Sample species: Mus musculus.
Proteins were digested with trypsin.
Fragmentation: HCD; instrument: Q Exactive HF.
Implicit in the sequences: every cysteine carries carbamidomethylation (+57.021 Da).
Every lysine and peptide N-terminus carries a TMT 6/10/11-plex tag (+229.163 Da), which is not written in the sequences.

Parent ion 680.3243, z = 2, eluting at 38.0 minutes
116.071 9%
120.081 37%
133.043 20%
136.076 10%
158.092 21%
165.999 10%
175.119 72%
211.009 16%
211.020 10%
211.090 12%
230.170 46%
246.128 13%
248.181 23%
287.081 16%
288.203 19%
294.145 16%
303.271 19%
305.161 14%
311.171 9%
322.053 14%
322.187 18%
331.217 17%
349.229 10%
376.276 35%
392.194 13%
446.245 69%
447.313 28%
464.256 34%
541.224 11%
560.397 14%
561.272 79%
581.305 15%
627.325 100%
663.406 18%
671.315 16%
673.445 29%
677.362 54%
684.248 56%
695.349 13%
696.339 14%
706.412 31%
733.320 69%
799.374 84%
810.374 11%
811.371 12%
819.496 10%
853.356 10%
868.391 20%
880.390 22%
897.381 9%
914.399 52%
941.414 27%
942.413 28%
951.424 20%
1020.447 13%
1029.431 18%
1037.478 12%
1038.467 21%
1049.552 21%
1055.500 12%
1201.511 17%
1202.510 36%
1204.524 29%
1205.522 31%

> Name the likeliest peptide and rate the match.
{"TDN[+0.9840]GDFASFR": "99%"}

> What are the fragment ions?
y5 at 627.33 | y7 at 799.37 | b3 at 561.27 | y1 at 175.12 | b2 at 446.25 | b5 at 733.32 | y8 at 914.40 | whole tag at 230.17 | immonium F at 120.08 | b6 at 880.39 | b8 at 1038.47 | y1-NH3 at 158.09 | b7 at 951.42 | y9 at 1029.43 | y2 at 322.19 | b1 at 331.22 | precursor-H2O^2 at 671.32 | y2-NH3 at 305.16 | y3-NH3 at 392.19 | b8-H2O at 1020.45 | y8-NH3 at 897.38

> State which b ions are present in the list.
b1, b2, b3, b5, b6, b7 and b8.

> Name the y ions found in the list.
y1, y2, y5, y7, y8 and y9.

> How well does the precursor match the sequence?
The error is +2.6 ppm relative to the theoretical m/z of 680.3226.

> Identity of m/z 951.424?
The ion at m/z 951.424 is b7, corresponding to the first 7 residues (TDNGDFA), charge 1+.